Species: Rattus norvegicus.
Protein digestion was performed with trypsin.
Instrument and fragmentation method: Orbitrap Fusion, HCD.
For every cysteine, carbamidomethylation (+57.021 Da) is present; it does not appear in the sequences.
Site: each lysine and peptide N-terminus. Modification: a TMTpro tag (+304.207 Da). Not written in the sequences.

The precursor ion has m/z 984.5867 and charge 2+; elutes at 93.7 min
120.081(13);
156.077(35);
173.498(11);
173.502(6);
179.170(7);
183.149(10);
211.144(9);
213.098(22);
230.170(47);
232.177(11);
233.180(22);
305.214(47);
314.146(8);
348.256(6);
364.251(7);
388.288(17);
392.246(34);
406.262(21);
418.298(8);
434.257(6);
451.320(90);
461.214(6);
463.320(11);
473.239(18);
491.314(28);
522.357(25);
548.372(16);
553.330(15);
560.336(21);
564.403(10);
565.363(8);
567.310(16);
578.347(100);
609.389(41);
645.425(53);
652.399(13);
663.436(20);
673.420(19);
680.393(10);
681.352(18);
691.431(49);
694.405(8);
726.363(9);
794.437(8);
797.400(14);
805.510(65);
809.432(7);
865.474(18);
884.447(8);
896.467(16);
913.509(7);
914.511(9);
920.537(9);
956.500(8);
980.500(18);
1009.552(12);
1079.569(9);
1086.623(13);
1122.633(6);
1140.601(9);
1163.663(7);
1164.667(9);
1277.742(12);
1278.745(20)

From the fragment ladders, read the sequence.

The 2+ precursor ion, m/z 984.5867, has neutral mass 1967.159 Da.

Starting from water plus a proton (19.018), the y series reads from the C-terminus:
y1 451.320: +432.302 = K(+304.21)
y2 522.357: +71.037 = A
y3 609.389: +87.032 = S
y5 805.510: +196.121 = a mass that would fit P + V
y6 920.537: +115.027 = D
y ion 1277.742: +357.205 = a stretch of undetermined residues
Difference between MH+ and the last y ion: 690.42 = a stretch of undetermined residues

b series | from N-terminus | start H+ (1.007):
b1 392.246: +391.239 = S with the terminal +304.21
b2 491.314: +99.068 = V
b3 578.347: +87.033 = S
b4 691.431: +113.084 = L/I
b ion 1163.663: +472.232 = a stretch of undetermined residues

What the steps support is SVSL{357.205}D{196.121}SAK; they leave the rest open. Each L may be isoleucine.

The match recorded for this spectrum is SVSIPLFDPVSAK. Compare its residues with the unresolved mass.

357.205: PLF, 357.205 by calculation
196.121: PV, 196.121 by calculation
Its calculated mass is 1967.159 Da, and the precursor gives 1967.159.

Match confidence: 99%
Fragment matches:
ion	m/z
b3	578.347
y1	451.320
y5	805.510
b4	691.431
intact tag	305.214
y3	609.389
b1	392.246
b2	491.314
y2	522.357
b3-H2O	560.336
a4	663.436
b4-H2O	673.420
internal PLFD	473.239
imm F	120.081
y9	1277.742
a2	463.320
internal IP-CO	183.149
y6	920.537
b8 isotope	1164.667
internal IP	211.144
b8	1163.663
a1	364.251